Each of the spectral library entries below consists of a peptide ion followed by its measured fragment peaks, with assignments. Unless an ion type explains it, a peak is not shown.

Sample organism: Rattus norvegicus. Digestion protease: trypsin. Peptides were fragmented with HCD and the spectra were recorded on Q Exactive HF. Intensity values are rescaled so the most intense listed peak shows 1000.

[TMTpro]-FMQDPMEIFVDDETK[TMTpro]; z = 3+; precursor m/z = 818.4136
120.0810(308) = imm F
201.1056(92) = internal-PM-CO
229.1005(132) = internal-PM
305.2141(168) = whole tag
358.1427(292) = internal-PME
451.3197(604) = y1
452.2827(226) = b1
552.3677(248) = y2
583.3232(187) = b2
681.4106(87) = y3
711.3818(165) = b3
796.4371(70) = y4
826.4086(1000) = b4
911.4639(124) = y5
1054.5027(74) = b6
1183.5441(160) = b7
How sure: high, 99%

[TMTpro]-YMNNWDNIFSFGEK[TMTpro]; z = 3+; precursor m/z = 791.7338
120.0811(972) = imm F
136.0758(343) = imm Y
159.0918(542) = imm W
305.2143(329) = whole tag
451.3199(1000) = y1
468.2778(389) = b1
599.3185(218) = b2
637.3841(345) = y3
713.3612(243) = b3
784.4526(112) = y4
827.4045(474) = b4
How sure: high, 99%

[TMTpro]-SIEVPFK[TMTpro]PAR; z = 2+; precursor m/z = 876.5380
175.1191(350) = y1
305.2144(571) = whole tag
343.2088(318) = y3
364.2514(137) = a1
392.2464(632) = b1
477.3358(104) = a2
505.3307(229) = b2
606.3792(97) = a3
634.3736(1000) = b3
677.4308(401) = internal-PFK[TMTpro]
705.4393(158) = b7++
733.4418(370) = b4
775.5115(101) = y4
776.4988(97) = internal-VPFK[TMTpro]
1002.6057(316) = y6-NH3
1019.6327(793) = y6
1118.7010(518) = y7
1247.7454(221) = y8
1360.8297(168) = y9
How sure: high, 99%

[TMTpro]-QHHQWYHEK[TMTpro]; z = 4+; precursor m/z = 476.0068
136.0757(478) = imm Y
159.0915(162) = imm W
305.2139(931) = whole tag
354.1982(260) = b3++
359.2137(182) = y3++
405.2766(251) = a1
418.2275(622) = b4++
433.2724(1000) = b1
451.3193(882) = y1
542.3366(375) = a2
570.3312(784) = b2
580.3618(449) = y2
How sure: high, 99%